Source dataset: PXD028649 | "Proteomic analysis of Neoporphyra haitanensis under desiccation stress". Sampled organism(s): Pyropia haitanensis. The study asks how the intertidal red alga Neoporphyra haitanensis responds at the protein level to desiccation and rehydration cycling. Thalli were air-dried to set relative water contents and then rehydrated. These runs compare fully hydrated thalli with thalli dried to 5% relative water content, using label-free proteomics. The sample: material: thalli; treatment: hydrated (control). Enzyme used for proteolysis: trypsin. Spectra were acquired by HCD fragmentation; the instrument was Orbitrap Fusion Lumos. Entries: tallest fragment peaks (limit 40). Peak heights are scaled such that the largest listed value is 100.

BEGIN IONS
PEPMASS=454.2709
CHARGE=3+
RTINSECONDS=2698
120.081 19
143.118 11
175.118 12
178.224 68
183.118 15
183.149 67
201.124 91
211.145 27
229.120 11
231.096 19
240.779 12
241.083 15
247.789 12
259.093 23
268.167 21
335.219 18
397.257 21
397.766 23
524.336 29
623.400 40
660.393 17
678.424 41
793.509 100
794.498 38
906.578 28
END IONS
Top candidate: EEVPIGIVVHLR
Match confidence: 0.99
PTMs: none | Chemical formula: C62H105N17O17 | Error: +2.5 ppm | Share of listed intensity explained: 42% | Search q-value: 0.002 | Observed mass: 1359.791 Da | Residues whose order the peaks leave open: G6-I7, V9-L11
Marked peaks:
y1	175.118
y4	524.336
y5	623.400
y7	793.509
y7^2	397.257
y8	906.578
y9^3	335.219
b2	259.093
b2-18	241.083
a2	231.096
internal PIG	268.167